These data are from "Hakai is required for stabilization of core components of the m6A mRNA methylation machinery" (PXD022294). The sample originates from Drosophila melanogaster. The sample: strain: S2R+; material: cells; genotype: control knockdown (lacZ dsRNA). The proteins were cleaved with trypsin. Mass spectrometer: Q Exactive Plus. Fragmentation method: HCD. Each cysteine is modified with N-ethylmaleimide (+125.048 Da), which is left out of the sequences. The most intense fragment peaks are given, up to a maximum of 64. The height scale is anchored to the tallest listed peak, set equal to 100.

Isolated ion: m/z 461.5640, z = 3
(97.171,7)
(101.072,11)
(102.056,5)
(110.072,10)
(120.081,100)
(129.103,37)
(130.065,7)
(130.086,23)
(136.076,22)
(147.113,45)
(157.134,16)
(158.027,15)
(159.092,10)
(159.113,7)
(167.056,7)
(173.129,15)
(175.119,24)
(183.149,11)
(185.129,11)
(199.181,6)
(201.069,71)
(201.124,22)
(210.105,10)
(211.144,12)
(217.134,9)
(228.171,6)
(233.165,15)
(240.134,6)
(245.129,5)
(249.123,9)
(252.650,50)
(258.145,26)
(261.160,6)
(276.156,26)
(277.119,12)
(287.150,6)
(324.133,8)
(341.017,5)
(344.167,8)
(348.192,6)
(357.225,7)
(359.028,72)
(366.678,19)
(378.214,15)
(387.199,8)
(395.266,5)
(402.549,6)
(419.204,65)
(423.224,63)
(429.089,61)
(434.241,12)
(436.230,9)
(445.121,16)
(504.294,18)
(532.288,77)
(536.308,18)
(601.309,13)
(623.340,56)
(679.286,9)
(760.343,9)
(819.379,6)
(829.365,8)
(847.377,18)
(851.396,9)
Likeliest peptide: FRDICSLFEK
Confidence: near certain
Lower-ranked matches: none
Modifications: only the fixed ones
Monoisotopic mass: 1381.6700 Da
Precursor error: +0.1 ppm
Species: Drosophila melanogaster
Observed mass: 1381.670 Da
Peaks accounted for: 102.056 -> Imm-E, 120.081 -> Imm-F, 129.103 -> y_1-H2O, 130.086 -> y_1-NH3, 147.113 -> y_1, 173.129 -> internal SL-CO, 201.124 -> internal SL, 210.105 -> b_3²⁺, 233.165 -> internal LF-CO, 249.123 -> internal FE-CO, 258.145 -> y_2-H2O, 261.160 -> internal LF, 276.156 -> y_2, 277.119 -> internal FE, 287.150 -> b_2-NH3, 348.192 -> internal SLF, 419.204 -> b_3, 423.224 -> y_3, 504.294 -> a_4, 532.288 -> b_4, 536.308 -> y_4, 623.340 -> y_5, 760.343 -> b_5, 819.379 -> a_6, 829.365 -> b_6-H2O, 847.377 -> b_6, 851.396 -> y_6